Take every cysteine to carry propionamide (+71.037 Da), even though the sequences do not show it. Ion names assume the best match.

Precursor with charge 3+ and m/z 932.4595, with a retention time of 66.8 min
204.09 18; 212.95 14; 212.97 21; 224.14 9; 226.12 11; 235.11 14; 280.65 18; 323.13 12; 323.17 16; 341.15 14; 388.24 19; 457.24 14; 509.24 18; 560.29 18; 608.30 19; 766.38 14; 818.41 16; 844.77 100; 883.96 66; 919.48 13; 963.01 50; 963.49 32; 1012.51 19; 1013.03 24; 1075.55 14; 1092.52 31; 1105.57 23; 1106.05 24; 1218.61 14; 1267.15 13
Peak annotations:
y_3 +GRR 388.24
y_5 +GD 560.29
y_5++ 280.65
y_18++ 883.96
y_19++ +A 919.48
y_20++ +S 963.01
y_21++ +V 1012.51
y_23++ +GE 1105.57
y_27+++ 844.77
a_2 235.11
int(GPA) 226.12
int(PGPA) 323.17
int(PGPAGE) 509.24
Suggested sequence: DFPGPAGEVSAPGPGVVSTAVVQDGDGRR selected as M+1, probability 25%; or another sequence or form, probability 75%
Observed mass: 2794.357 Da (M+1 peak)

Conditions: The sample was prepared from Bos taurus. Recorded for this sample: strain: German Holstein; material: kidney cortex and medulla; medium: total mixed ration, 15% crude protein. Enzymatic digestion was performed using trypsin. Data acquired on Q Exactive HF.